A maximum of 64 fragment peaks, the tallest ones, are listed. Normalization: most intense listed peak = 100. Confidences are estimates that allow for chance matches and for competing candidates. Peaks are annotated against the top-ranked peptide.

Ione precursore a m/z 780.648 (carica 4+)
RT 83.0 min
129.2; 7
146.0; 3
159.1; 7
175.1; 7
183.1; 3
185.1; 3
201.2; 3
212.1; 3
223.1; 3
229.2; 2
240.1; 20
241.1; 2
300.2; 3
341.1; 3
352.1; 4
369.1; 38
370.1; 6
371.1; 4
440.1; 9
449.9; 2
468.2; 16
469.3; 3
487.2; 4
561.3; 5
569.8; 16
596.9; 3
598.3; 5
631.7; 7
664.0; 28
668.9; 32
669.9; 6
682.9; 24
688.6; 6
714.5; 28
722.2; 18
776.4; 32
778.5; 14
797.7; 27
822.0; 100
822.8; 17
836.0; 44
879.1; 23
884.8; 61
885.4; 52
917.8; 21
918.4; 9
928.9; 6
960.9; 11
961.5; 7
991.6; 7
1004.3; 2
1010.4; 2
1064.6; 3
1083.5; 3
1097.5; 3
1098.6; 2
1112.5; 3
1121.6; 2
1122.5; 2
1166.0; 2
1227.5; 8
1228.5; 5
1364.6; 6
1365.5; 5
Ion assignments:
* 175.1 = y1+
* 212.1 = a2+
* 240.1 = b2+
* 341.1 = a3+
* 352.1 = b3-NH3+
* 369.1 = b3+
* 370.1 = b3+ 13C
* 440.1 = a4+
* 468.2 = b4+
* 487.2 = y4+
* 569.8 = y10++
* 664.0 = y12++
* 682.9 = b11++
* 714.5 = y13++
* 722.2 = y19+++
* 776.4 = precursor-H2O++++
* 778.5 = y14++
* 797.7 = y21+++
* 822.0 = y15++
* 836.0 = y22+++
* 884.8 = y23+++
* 917.8 = y24+++ or b16-NH3++
* 960.9 = y25+++
* 991.6 = b17++
* 1112.5 = b9+
* 1121.6 = y10-NH3+
* 1227.5 = b10+
* 1228.5 = b10+ 13C
* 1364.6 = b11+
* 1365.5 = b11+ 13C
Rank 1: [Gln->pyro-Glu]-QQEVFDLIRDHISQTGMPPTRAEIAQR
Match probability: 0.99
Modified residues: cyclisation to pyroglutamate on the N-terminus; Calculated monoisotopic mass: 3118.5618 Da; Intensity explained: 70%; Precursor neutral mass: 3118.563 Da; Residues the ladder does not order: Q1-Q2, G16-M17, P18-E23, I24-Q26

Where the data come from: The proteins had been digested by trypsin. Instrument and fragmentation method: Orbitrap Fusion, HCD. Low-resolution MS/MS; allow 0.5 m/z on fragment masses.